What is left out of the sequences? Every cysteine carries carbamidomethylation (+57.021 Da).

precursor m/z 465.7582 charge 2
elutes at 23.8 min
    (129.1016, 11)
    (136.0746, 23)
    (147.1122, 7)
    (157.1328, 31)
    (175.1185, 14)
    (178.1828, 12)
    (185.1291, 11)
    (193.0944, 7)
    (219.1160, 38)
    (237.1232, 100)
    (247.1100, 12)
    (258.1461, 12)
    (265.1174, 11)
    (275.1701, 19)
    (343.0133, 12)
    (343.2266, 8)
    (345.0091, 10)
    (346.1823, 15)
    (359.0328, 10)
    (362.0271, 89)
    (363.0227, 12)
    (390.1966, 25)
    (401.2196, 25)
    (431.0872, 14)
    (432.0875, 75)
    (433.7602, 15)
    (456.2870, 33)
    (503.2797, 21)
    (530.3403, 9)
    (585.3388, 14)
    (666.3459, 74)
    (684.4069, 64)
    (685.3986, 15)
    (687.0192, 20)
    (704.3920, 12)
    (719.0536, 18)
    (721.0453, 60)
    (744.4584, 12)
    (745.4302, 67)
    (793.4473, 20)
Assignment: M(+15.99)VVEPAIR
Chance of being right: 0.95
Elemental formula: C40H71N11O12S; Theoretical neutral mass: 929.5004 Da; Error: +1.5 ppm; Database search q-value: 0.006; Taxon: Drosophila melanogaster; Residues the ladder does not order: M1-V2, P5-I7
Matched peaks:
- y1, 175.12
- y4, 456.29
- y5, 585.34
- y6, 684.41
- b2, 247.11
- b3, 346.18
- a2, 219.12
- precursor-CH4SO 2+, 433.76

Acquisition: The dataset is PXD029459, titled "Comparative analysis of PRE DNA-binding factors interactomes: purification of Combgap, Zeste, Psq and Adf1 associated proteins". Species: Drosophila melanogaster. Recorded for this sample: strain: S2 cells; material: nuclear extract; extract: immunoprecipitation eluate. Proteolytic enzyme: trypsin. MS used: Orbitrap Fusion Lumos.